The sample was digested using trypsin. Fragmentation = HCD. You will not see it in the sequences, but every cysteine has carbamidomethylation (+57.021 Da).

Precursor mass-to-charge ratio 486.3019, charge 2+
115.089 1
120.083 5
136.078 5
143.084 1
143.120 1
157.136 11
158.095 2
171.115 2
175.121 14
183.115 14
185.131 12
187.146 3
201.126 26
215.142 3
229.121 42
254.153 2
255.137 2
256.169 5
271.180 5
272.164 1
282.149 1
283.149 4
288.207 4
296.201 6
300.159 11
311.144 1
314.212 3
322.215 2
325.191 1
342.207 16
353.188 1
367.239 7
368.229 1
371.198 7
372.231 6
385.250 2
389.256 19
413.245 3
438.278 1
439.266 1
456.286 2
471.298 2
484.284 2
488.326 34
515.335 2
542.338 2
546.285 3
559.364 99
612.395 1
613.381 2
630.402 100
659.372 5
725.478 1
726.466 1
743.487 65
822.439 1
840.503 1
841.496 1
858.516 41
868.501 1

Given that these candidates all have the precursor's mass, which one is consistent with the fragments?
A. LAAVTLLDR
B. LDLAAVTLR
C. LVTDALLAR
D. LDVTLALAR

B, sequence LDLAAVTLR.

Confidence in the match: firm
Fragment matches: 115.089 internal-AA-CO, 143.084 internal-AA, 143.120 internal-AV-CO, 157.136 internal-LA-CO, 158.095 y1-NH3, 171.115 internal-AV, 175.121 y1, 185.131 internal-LA, 187.146 internal-TL-CO, 201.126 a2, 215.142 internal-TL, 229.121 b2, 254.153 internal-AVT-H2O, 256.169 internal-LAA, 271.180 y2-NH3, 272.164 internal-AVT, 288.207 y2, 300.159 internal-DLA, 314.212 a3, 342.207 b3, 371.198 internal-DLAA, 372.231 y3-NH3, 385.250 a4, 389.256 y3, 413.245 b4, 456.286 a5, 471.298 y4-NH3, 484.284 b5, 488.326 y4, 542.338 y5-NH3, 559.364 y5, 612.395 y6-H2O, 613.381 y6-NH3, 630.402 y6, 725.478 y7-H2O, 726.466 y7-NH3, 743.487 y7, 840.503 y8-H2O, 841.496 y8-NH3, 858.516 y8